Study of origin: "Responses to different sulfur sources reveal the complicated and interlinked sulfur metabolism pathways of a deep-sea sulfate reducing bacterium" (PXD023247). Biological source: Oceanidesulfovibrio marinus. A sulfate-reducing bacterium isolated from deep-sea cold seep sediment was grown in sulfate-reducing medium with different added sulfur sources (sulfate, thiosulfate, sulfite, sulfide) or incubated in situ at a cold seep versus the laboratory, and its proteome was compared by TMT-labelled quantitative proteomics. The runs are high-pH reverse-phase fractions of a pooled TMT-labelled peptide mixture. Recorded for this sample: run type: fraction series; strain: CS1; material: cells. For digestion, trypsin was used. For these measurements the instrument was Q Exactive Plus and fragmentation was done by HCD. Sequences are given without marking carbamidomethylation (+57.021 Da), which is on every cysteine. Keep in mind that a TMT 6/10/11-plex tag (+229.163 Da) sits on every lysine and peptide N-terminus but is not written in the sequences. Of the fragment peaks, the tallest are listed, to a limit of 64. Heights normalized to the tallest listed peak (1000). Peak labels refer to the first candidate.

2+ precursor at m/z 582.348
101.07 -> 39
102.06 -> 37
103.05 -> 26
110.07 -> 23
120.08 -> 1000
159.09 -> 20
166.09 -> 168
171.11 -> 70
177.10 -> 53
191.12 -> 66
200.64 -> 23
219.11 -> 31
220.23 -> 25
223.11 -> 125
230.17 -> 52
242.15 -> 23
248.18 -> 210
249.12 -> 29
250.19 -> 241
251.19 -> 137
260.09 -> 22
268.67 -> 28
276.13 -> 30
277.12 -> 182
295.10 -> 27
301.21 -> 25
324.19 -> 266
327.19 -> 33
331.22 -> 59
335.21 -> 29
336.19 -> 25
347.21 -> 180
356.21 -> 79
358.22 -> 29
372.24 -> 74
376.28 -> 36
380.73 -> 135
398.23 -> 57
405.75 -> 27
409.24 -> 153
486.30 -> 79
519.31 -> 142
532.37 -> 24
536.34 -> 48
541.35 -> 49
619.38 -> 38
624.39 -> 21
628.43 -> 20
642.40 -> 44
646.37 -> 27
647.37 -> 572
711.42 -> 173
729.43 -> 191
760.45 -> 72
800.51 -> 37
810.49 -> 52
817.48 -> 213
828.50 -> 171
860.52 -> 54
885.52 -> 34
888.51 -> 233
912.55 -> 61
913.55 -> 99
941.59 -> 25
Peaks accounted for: 166.09: y1, 223.11: y2, 336.19: y3, 331.22: b1, 541.35: b3, 642.40: b4, 729.43: b5, 828.50: b6, 941.59: b7, 624.39: b4-H2O, 711.42: b5-H2O, 810.49: b6-H2O, 120.08: imm(F), 230.17: whole tag
Proposed peptide: TPLTSVLGF (0.99)
Chemical formula: C52[13C]4H91N10[15N]O15 | Calculated mass: 1162.6801 Da | Bonds covered: 7 of 8